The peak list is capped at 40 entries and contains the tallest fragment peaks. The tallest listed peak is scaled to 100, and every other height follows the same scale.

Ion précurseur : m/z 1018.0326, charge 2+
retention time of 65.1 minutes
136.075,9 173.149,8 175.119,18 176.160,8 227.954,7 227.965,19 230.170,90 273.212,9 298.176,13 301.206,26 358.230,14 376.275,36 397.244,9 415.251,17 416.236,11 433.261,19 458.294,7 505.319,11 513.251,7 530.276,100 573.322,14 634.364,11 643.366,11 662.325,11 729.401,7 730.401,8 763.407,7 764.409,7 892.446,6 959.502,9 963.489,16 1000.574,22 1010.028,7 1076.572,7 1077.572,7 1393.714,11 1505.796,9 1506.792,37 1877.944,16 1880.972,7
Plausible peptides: {"(+229.16)-ANDLSQTLAEEEEK(+229.16)": "very strong, 99%"}
Modifications: a TMT 6/10/11-plex tag on the N-terminus and a TMT 6/10/11-plex tag on K14; Monoisotopic mass: 2034.0523 Da; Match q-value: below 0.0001; Order taken from the database: Q6-T7
Peak annotations: 530.276 = b3 | 230.170 = cleaved tag | 376.275 = y1 | 301.206 = b1 | 415.251 = b2 | 963.489 = y6 | 505.319 = y2 | 643.366 = b4 | 634.364 = y3 | 1505.796 = y11 | 397.244 = b2-H2O | 273.212 = a1 | 959.502 = b7 | 730.401 = b5 | 763.407 = y4 | 513.251 = b3-NH3 | 1077.572 = y7 isotope | 1076.572 = y7 | 892.446 = y5

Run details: The origin of the sample is Drosophila melanogaster. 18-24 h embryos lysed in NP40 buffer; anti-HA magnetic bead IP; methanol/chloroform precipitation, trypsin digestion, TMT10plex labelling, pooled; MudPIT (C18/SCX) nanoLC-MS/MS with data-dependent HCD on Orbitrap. Sample conditions: material: embryos; time: 18-24 h after egg laying; extract: anti-HA immunoprecipitation; mixed conditions: BRWD3-HA IP and Oregon-R control IP, 3 replicates each. The sample was digested using trypsin. These are HCD spectra acquired on Orbitrap Fusion.